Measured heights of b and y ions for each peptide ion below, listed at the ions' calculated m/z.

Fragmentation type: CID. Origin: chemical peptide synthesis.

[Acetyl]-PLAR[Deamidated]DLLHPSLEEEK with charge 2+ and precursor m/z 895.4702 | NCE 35
253.15|20 b2
276.16|20 y2
324.19|220 b3
405.20|30 y3
481.28|20 b4
484.74|10 y8++
534.24|40 y4
596.30|140 b5
647.32|30 y5
655.34|50 y11++
693.37|20 b12++
709.39|130 b6
734.36|70 y6
769.40|80 y13++
822.47|40 b7
825.94|10 y14++
831.41|1000 y7
959.53|360 b8
968.47|560 y8
1081.55|170 y9
1194.64|160 y10
1256.70|30 b11
1309.66|650 y11
1385.74|60 b12
1466.75|10 y12
1514.78|90 b13
1537.79|10 y13
1643.83|30 b14

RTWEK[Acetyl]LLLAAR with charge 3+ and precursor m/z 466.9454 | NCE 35
175.12|30 y1
215.64|30 y4++
246.16|140 y2
272.18|70 y5++
317.19|470 y3
328.73|20 y6++
372.20|210 b5++
413.78|20 y7++
428.74|420 b6++
430.28|830 y4
444.24|20 b3
485.28|1000 b7++
541.82|740 b8++
543.36|320 y5
573.28|10 b4
577.34|340 b9++
612.86|80 b10++
621.86|10 y10++
656.45|60 y6
743.38|130 b5
856.47|200 b6
969.55|50 b7

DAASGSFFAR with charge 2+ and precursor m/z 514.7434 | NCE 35
175.12|30 y1
187.07|270 b2
246.16|80 y2
258.11|330 b3
345.14|320 b4
386.19|30 y7++
393.22|140 y3
402.16|70 b5
421.71|430 y8++
457.23|20 y9++
489.19|90 b6
540.29|180 y4
627.32|210 y5
636.26|70 b7
684.35|770 y6
771.38|1000 y7
783.33|60 b8
842.42|440 y8
854.37|60 b9

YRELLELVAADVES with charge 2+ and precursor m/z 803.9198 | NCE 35
235.09|10 y2
320.17|20 b2
334.16|40 y3
449.21|80 b3
459.26|20 b7++
508.79|80 b8++
520.22|100 y5
544.31|140 b9++
562.30|60 b4
579.83|70 b10++
591.26|250 y6
637.34|410 b11++
675.38|180 b5
686.88|240 b12++
690.33|300 y7
722.39|110 y13++
751.40|700 b13++
917.51|260 b7
932.46|70 y9
1016.58|1000 b8
1045.54|30 y10
1087.61|350 b9
1158.65|440 b10
1273.68|210 b11
1287.67|50 y12
1372.75|230 b12

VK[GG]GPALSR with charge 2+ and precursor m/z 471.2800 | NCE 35
175.12|10 y1
262.15|50 y2
272.17|30 y5++
300.68|10 y6++
342.21|160 b2
375.24|30 y3
399.24|40 b3
421.75|270 y7++
543.32|120 y5
567.32|20 b5
600.35|1000 y6
680.41|30 b6
767.44|10 b7
842.48|10 y7

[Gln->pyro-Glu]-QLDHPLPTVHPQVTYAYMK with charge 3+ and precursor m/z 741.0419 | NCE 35
221.11|60 y3++
278.15|40 y2
392.70|10 b7++
441.22|20 y3
477.21|290 b4
502.25|10 y8++
512.25|30 y4
550.78|250 y9++
561.29|80 b10++
574.26|20 b5
609.82|10 b11++
619.31|60 y10++
668.84|40 y11++
673.85|50 b12++
675.32|30 y5
687.35|130 b6
719.36|40 y12++
723.38|100 b13++
767.89|410 y13++
773.90|40 b14++
776.36|80 y6
824.43|70 y14++
855.44|80 b15++
872.96|1000 y15++
875.43|110 y7
890.95|310 b16++
941.49|20 y16++
972.49|320 b17++
984.51|150 b9
1003.49|40 y8
1038.01|80 b18++
1100.54|330 y9
1121.57|250 b10
1237.60|60 y10
1336.67|120 y11

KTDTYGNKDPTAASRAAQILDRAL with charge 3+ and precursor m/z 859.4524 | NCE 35
345.18|20 b3
359.24|50 y3
728.92|30 y14++
777.44|1000 y15++
780.35|20 b7
803.89|10 b15++
828.49|20 y7
834.96|90 y16++
839.41|30 b16++
899.53|40 y8
908.45|30 b8
956.02|30 y18++
970.57|20 y9
984.53|150 y19++
995.50|10 b19++
1023.47|130 b9
1066.07|90 y20++
1109.56|80 b21++
1116.59|130 y21++
1174.10|60 y22++
1224.63|20 y23++

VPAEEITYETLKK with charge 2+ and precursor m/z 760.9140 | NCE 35
268.17|10 b3
275.21|20 y2
388.29|10 y3
397.21|30 b4
489.34|70 y4
498.29|20 y8++
526.25|50 b5
618.38|60 y5
627.33|40 y10++
639.33|50 b6
662.85|100 y11++
711.38|1000 y12++
740.38|20 b7
781.45|90 y6
882.49|250 y7
903.45|20 b8
995.58|150 y8
1032.49|40 b9
1124.62|130 y9
1133.54|10 b10
1246.62|30 b11
1253.66|80 y10
1324.70|130 y11
1374.72|20 b12
1421.75|10 y12